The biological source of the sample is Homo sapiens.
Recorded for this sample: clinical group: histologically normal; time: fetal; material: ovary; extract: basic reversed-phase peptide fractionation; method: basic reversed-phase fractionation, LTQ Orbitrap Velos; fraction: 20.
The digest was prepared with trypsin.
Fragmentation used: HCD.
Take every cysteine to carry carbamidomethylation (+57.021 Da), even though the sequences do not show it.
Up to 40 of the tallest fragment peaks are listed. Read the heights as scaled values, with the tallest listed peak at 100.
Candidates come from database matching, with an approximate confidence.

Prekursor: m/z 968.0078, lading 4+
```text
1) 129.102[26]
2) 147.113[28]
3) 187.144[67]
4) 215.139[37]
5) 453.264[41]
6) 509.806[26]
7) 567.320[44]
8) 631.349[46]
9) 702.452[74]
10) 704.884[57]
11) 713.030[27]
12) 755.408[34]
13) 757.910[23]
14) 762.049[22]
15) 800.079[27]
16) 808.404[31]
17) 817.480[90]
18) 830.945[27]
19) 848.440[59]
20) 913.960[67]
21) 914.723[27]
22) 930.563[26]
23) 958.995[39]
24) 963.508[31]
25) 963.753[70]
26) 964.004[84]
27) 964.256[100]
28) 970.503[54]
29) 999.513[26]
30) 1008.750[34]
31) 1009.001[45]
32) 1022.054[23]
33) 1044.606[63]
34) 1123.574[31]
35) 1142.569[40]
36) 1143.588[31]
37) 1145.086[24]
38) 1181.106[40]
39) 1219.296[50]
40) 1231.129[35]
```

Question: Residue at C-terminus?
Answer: Lysine, written K.

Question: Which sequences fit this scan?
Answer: TIGTKPVAHIDQFTADMLGSAELAEEVNLN(deam)GSGKLLK, 99%

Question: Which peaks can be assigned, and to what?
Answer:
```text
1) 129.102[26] y1-H2O
2) 147.113[28] y1
3) 187.144[67] y3^2
4) 215.139[37] b2
5) 453.264[41] b9^2
6) 509.806[26] b10^2
7) 567.320[44] b11^2
8) 631.349[46] b12^2
9) 702.452[74] y7
10) 704.884[57] b13^2
11) 713.030[27] ?
12) 755.408[34] b14^2
13) 757.910[23] ?
14) 762.049[22] b22^3
15) 800.079[27] ?
16) 808.404[31] ?
17) 817.480[90] y8
18) 830.945[27] ?
19) 848.440[59] b16^2
20) 913.960[67] b17^2
21) 914.723[27] ?
22) 930.563[26] y9
23) 958.995[39] ?
24) 963.508[31] parent-H2O^4
25) 963.753[70] parent-NH3^4
26) 964.004[84] parent-NH3^4 13C
27) 964.256[100] parent-NH3^4 13C2
28) 970.503[54] b18^2
29) 999.513[26] ?
30) 1008.750[34] ?
31) 1009.001[45] ?
32) 1022.054[23] y20^2
33) 1044.606[63] y10
34) 1123.574[31] y32^3
35) 1142.569[40] b22^2
36) 1143.588[31] ?
37) 1145.086[24] y22^2
38) 1181.106[40] ?
39) 1219.296[50] ?
40) 1231.129[35] y24^2
```

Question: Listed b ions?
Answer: b2, b9, b10, b11, b12, b13, b14, b16, b17, b18 and b22.

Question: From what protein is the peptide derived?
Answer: T-complex protein 1 subunit delta (CCT4, P50991), residues 339 to 375.

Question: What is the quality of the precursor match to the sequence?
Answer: Calculated m/z: 968.0055; error: +2.4 ppm.